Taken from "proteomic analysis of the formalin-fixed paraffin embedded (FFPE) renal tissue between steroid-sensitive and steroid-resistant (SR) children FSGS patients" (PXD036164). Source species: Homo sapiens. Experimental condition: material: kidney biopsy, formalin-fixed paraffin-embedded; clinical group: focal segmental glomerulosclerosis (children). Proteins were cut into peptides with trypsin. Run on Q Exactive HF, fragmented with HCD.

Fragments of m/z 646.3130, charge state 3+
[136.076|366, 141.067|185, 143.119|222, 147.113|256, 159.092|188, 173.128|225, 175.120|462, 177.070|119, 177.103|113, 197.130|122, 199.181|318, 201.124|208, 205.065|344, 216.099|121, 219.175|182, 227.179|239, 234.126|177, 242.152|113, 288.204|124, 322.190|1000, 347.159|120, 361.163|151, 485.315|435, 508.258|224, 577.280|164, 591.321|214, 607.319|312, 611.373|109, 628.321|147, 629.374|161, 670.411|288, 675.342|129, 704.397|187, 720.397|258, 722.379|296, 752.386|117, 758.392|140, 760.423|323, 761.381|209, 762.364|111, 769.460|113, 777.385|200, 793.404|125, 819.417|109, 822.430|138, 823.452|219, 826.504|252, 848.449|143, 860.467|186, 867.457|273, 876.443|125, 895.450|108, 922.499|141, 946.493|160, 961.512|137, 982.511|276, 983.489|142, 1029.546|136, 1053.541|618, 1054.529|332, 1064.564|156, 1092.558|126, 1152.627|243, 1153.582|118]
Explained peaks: y1 at 175.120; y2 at 322.190; y4 at 508.258; y5 at 607.319; y6 at 720.397; y7 at 867.457; y8 at 982.511; y9 at 1053.541; y10 at 1152.627; y13 2+ at 722.379; y17 2+ at 895.450; b2 at 205.065; b2-CH4SO at 141.067; a2 at 177.070; int PGHVAD at 577.280
Suggested sequence: M(+15.99)GSMAPGHVADFLVADFR (0.90) / MGSM(+15.99)APGHVADFLVADFR (0.05)
Calculated monoisotopic mass: 1935.8971 Da
Share of listed intensity explained: 35%
Source protein: Ketohexokinase (KHK, P50053)
Protein positions: 60-77
Protein's organism: Homo sapiens
Precursor neutral mass: 1935.917 Da
Residues whose order the peaks leave open: S3-A5, P6-H8, A15-D16